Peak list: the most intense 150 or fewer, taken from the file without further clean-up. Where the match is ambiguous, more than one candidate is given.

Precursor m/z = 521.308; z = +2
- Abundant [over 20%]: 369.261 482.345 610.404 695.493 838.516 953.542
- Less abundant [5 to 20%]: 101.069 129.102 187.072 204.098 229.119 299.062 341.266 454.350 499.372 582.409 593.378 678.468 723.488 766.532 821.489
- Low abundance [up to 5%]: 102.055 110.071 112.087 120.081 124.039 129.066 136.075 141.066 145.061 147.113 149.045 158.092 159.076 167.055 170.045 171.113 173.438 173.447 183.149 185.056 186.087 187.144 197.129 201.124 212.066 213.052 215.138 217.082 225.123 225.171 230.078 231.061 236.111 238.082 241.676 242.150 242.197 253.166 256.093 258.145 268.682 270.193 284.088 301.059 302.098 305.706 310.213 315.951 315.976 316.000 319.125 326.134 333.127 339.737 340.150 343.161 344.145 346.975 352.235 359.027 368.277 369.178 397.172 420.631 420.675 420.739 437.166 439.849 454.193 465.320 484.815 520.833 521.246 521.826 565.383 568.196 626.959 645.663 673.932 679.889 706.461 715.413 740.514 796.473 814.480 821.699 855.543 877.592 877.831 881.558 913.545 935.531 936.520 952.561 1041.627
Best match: RIVLQIDNA
Confidence in the match: 90%
Next best: RLVLQIDNA (prob. 10%)
I/L variants: identical fragment masses.
Modified residues: none
Molecular formula: C45H80N14O14
Calculated monoisotopic mass: 1040.5978 Da
Share of listed intensity explained: 69%
Bonds covered: 7 of 8
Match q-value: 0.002
Measured neutral mass: 1040.601 Da
Residues whose order the peaks leave open: R1-I2
Peak annotations (first sequence): imm(R-NH3) = 112.087; y(2)-H2O = 186.087; y(2)-NH3 = 187.072; ID-CO internal = 201.124; y(2) = 204.098; ID internal = 229.119; DN internal = 230.078; b(4)++ = 241.676; LQ internal = 242.150; a(2) = 242.197; b(2)-NH3 = 253.166; b(2) = 270.193; y(3)-NH3 = 302.098; b(5)++ = 305.706; y(3) = 319.125; a(3) = 341.266; IDN internal = 343.161; b(3)-NH3 = 352.235; b(3) = 369.261; a(4) = 454.350; b(4)-NH3 = 465.320; b(4) = 482.345; a(5) = 582.409; b(5)-NH3 = 593.378; b(5) = 610.404; a(6) = 695.493; b(6)-NH3 = 706.461; b(6) = 723.488; b(7)-NH3 = 821.489; b(7) = 838.516; b(8)-NH3 = 935.531; b(8) = 952.561

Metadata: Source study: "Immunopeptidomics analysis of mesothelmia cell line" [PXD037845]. Source organism: Homo sapiens. Digestion: none; peptides measured without protease treatment. Which instrument? Orbitrap Fusion.